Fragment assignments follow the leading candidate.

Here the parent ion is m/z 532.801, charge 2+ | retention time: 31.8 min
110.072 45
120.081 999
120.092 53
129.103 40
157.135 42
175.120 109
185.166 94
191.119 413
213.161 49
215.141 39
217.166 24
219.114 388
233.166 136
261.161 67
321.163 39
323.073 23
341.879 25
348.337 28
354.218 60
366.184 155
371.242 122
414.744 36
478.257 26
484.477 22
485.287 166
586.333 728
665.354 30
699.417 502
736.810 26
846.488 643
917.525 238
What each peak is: 120.081 is imm F; 175.120 is y1; 191.119 is a2; 215.141 is internal-LT; 219.114 is b2; 233.166 is internal-FL-28; 261.161 is internal-FL; 354.218 is y3-17; 366.184 is b3; 371.242 is y3; 414.744 is y7-18^2; 485.287 is y4; 586.333 is y5; 699.417 is y6; 846.488 is y7; 917.525 is y8
Proposed peptides:
* FAFLTNPVR, probability 0.99
Calculated mass: 1063.5815 Da | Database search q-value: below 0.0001 | Precursor neutral mass: 1063.587 Da | Order taken from the database: P7-V8

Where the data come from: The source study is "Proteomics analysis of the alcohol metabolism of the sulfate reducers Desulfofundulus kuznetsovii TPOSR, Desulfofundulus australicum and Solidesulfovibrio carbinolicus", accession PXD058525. Experimental condition: material: cells; genotype: wild type; treatment: electron donor: methanol; dose: 20 mM; medium: sulfate basal medium with cobalt and vitamin B12; time: mid-exponential phase. Digestion protease: trypsin. Fragmentation: HCD; instrument: Orbitrap Exploris 480.